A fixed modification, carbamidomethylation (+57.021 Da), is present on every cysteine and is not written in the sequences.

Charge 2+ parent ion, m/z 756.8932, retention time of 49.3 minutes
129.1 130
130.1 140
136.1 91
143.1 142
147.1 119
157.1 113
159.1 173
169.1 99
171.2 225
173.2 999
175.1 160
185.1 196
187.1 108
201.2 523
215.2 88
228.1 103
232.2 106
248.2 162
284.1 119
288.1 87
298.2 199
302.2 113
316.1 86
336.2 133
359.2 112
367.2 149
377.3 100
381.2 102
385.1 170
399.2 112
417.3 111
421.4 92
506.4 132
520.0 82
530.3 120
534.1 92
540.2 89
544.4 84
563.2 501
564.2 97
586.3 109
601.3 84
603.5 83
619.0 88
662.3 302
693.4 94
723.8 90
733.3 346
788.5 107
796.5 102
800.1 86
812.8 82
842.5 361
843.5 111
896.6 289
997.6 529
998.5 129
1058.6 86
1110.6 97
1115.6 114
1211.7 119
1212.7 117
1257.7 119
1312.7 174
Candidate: TVTTLTYAVGEETK (99%)
Mods: none; Formula: C66H109N15O25; Cleavages seen: 12 of 13; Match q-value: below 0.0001; Order not fixed by the main ion series: T1-V2
Peak assignments:
129.1 130 y1-H2O
130.1 140 y1-NH3
136.1 91 imm Y
143.1 142 n/a
147.1 119 y1
157.1 113 n/a
159.1 173 n/a
169.1 99 n/a
171.2 225 n/a
173.2 999 a2
175.1 160 n/a
185.1 196 n/a
187.1 108 n/a
201.2 523 b2
215.2 88 n/a
228.1 103 n/a
232.2 106 n/a
248.2 162 y2
284.1 119 b3-H2O
288.1 87 n/a
298.2 199 n/a
302.2 113 b3
316.1 86 n/a
336.2 133 n/a
359.2 112 y3-H2O
367.2 149 y7(2+)
377.3 100 y3
381.2 102 n/a
385.1 170 n/a
399.2 112 n/a
417.3 111 n/a
421.4 92 n/a
506.4 132 y4
520.0 82 n/a
530.3 120 n/a
534.1 92 n/a
540.2 89 n/a
544.4 84 n/a
563.2 501 y5
564.2 97 y5 13C
586.3 109 n/a
601.3 84 n/a
603.5 83 n/a
619.0 88 n/a
662.3 302 y6
693.4 94 n/a
723.8 90 n/a
733.3 346 y7
788.5 107 n/a
796.5 102 n/a
800.1 86 n/a
812.8 82 n/a
842.5 361 n/a
843.5 111 n/a
896.6 289 y8
997.6 529 y9
998.5 129 y9 13C
1058.6 86 n/a
1110.6 97 y10
1115.6 114 n/a
1211.7 119 y11
1212.7 117 n/a
1257.7 119 n/a
1312.7 174 y12

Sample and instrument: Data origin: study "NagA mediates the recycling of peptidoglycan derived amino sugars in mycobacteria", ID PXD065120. The sample originates from Mycolicibacterium smegmatis. Conditions of this sample: material: whole cells; medium: Middlebrook 7H9; time: mid-exponential phase (OD600 0.8); genotype: wild type. Enzymatic digestion was performed using trypsin. Source instrument: Orbitrap Fusion. Expect fragment mass errors of up to 0.5 m/z.